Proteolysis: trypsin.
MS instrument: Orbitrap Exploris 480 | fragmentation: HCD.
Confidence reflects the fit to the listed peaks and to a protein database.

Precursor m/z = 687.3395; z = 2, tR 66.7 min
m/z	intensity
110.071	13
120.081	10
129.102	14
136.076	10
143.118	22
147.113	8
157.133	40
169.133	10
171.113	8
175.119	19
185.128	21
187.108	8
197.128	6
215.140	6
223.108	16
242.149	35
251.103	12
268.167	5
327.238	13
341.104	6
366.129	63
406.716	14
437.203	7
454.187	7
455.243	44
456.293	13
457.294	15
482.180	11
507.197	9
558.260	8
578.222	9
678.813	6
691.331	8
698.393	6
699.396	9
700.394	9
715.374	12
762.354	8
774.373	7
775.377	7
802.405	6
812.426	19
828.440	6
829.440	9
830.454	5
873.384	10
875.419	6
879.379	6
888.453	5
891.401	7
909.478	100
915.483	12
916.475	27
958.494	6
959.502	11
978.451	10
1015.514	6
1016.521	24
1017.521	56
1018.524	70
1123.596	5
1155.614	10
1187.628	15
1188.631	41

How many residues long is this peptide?
The peptide is 13 residues long.

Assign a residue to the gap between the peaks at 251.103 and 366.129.
That is a gap of 115.026, so it matches aspartate (D) (residue mass 115.027).

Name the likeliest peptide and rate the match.
SYDVPPPGGESLR
ID confidence: 99%

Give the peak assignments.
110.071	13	none
120.081	10	none
129.102	14	none
136.076	10	imm. Y
143.118	22	none
147.113	8	none
157.133	40	none
169.133	10	none
171.113	8	none
175.119	19	y1
185.128	21	none
187.108	8	none
197.128	6	none
215.140	6	none
223.108	16	a2
242.149	35	none
251.103	12	b2
268.167	5	none
327.238	13	none
341.104	6	none
366.129	63	b3
406.716	14	y8++
437.203	7	none
454.187	7	none
455.243	44	y9++
456.293	13	none
457.294	15	none
482.180	11	none
507.197	9	none
558.260	8	none
578.222	9	none
678.813	6	none
691.331	8	none
698.393	6	none
699.396	9	none
700.394	9	none
715.374	12	y7
762.354	8	none
774.373	7	none
775.377	7	none
802.405	6	none
812.426	19	y8
828.440	6	none
829.440	9	none
830.454	5	none
873.384	10	none
875.419	6	none
879.379	6	none
888.453	5	none
891.401	7	none
909.478	100	y9
915.483	12	none
916.475	27	none
958.494	6	none
959.502	11	none
978.451	10	none
1015.514	6	none
1016.521	24	none
1017.521	56	none
1018.524	70	none
1123.596	5	none
1155.614	10	none
1187.628	15	none
1188.631	41	none

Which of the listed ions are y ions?
y1, y7, y8 and y9.

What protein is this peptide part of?
2,3-bisphosphoglycerate-dependent phosphoglycerate mutase (gpmA, Q1MMY4, Rhizobium johnstonii), residues 117 to 129 (not unique: other genes encoding it, 1).

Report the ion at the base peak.
The annotation at m/z 909.478 is y9, which stands for the last 9 residues (PPPGGESLR), charge 1+.

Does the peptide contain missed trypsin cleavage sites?
There are none.